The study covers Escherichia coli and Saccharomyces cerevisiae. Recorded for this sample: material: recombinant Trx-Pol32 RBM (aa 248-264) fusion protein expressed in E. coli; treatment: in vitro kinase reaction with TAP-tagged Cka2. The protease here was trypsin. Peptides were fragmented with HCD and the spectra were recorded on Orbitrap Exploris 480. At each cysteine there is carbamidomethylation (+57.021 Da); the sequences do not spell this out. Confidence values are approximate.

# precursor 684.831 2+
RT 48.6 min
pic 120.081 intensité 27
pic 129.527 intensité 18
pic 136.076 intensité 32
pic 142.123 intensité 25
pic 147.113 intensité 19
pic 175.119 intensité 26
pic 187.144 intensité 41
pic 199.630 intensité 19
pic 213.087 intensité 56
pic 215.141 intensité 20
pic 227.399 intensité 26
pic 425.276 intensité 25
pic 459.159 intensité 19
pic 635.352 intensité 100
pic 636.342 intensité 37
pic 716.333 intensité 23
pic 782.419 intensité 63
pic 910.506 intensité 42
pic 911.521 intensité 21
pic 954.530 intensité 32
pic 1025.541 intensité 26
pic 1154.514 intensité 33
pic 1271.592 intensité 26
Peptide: PDMDKFPYTVR
Assignment confidence: 0.99
Runners-up: none found
PTMs: none | Chemical formula: C62H93N15O18S | Intensity explained: 52% | Protein match: Polyribonucleotide nucleotidyltransferase (pnp, Q8X9M3) | Protein's organism: Escherichia coli | Order not shown by the fragments: P1-D2, P7-V10
Fragment assignments: [(120.081, "Imm-F"), (136.076, "Imm-Y"), (175.119, "y1"), (213.087, "b2"), (459.159, "b4"), (635.352, "y5"), (782.419, "y6"), (910.506, "y7"), (1025.541, "y8")]